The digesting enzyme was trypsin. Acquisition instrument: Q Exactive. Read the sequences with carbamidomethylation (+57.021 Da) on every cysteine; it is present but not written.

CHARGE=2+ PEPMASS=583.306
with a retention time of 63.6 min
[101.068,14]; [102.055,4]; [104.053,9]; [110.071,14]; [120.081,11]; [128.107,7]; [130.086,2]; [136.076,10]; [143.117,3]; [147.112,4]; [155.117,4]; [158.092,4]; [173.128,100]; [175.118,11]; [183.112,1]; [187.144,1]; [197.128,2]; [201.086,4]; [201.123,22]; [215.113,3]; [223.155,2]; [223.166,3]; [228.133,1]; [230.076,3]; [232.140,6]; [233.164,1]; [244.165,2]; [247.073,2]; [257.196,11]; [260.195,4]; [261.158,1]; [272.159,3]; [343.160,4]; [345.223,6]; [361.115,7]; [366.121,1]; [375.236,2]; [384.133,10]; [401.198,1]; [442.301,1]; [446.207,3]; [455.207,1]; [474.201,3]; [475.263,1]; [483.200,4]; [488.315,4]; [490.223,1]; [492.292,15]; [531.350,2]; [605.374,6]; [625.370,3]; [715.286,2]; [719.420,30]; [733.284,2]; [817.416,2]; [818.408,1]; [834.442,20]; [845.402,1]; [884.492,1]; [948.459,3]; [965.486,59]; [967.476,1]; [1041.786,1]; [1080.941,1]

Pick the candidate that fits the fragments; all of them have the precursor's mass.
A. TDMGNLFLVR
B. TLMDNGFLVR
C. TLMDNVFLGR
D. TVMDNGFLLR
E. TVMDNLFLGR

Candidate E. Matching the b and y ions to the spectrum gives 2 for A, 1 for B, 4 for C, 6 for D and 9 for E.

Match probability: 0.99
Explained peaks: 104.053 is immonium M | 120.081 is immonium F | 158.092 is y1-NH3 | 173.128 is a2 | 175.118 is y1 | 183.112 is b2-H2O | 201.123 is b2 | 215.113 is y2-NH3 | 228.133 is internal NL | 230.076 is internal DN | 232.140 is y2 | 233.164 is internal LF-CO | 247.073 is internal MD | 261.158 is internal LF | 343.160 is internal DNL | 345.223 is y3 | 361.115 is internal MDN | 474.201 is internal MDNL | 475.263 is y4-NH3 | 492.292 is y4 | 605.374 is y5 | 719.420 is y6 | 817.416 is y7-NH3 | 834.442 is y7 | 948.459 is y8-NH3 | 965.486 is y8